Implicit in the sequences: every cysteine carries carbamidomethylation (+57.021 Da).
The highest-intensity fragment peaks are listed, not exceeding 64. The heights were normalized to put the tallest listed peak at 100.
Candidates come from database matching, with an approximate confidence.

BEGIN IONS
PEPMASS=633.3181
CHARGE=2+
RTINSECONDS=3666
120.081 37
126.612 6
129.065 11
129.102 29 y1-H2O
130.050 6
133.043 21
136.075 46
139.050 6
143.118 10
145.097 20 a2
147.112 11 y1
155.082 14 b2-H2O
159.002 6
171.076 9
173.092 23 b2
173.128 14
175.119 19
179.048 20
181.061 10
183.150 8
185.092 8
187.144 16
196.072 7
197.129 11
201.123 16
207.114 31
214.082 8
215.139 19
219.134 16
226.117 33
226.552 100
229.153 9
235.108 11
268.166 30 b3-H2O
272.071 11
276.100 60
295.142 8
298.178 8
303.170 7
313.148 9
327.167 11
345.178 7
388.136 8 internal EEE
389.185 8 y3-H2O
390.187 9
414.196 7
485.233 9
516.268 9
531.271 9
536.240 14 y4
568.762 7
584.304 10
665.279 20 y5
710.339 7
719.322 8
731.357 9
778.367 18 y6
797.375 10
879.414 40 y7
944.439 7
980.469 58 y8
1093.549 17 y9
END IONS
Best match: ATLTTIEEEMK [firm]
Matched intensity: 30% | Backbone bonds with an ion: 7 of 10 | From protein: ABC transporter permease (CBS1_04830, A0ABX5QRX3) | Location: 358-368 | Organism: Fervidobacterium changbaicum | Neutral mass: 1264.622 Da | Order taken from the database: A1-T2, E8-M10

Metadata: Source organism: Fervidobacterium changbaicum. Sample details: strain: CBS-1; genome: CP026721. Proteins were digested with trypsin. Instrument for these spectra: Orbitrap Exploris 480.